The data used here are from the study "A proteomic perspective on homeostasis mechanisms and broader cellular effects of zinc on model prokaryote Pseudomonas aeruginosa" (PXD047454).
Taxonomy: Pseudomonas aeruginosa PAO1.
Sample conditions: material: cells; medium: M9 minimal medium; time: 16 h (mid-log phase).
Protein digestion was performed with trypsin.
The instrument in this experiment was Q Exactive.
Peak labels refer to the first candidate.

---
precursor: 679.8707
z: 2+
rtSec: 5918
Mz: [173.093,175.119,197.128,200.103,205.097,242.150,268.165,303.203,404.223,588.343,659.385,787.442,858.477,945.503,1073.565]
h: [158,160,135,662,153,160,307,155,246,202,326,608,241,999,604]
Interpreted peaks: 175.119 -> y1 | 404.223 -> y4 | 588.343 -> y6 | 659.385 -> y7 | 787.442 -> y8 | 858.477 -> y9 | 945.503 -> y10 | 1073.565 -> y11 | 173.093 -> b2 | 268.165 -> b3-H2O | 200.103 -> int(AQ) | 242.150 -> int(LQ)
Ranked matches:
1. ATLQSAQAALSAAR (99%)
Molecular formula: C56H99N19O20
Theoretical neutral mass: 1357.7314 Da
Mass error: -3.3 ppm
Explained intensity: 91%
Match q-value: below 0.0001
Protein: Multidrug resistance protein MdtA-like alpha-helical hairpin domain-containing protein (PA5232, Q9HTV8)
Position in protein: 160-173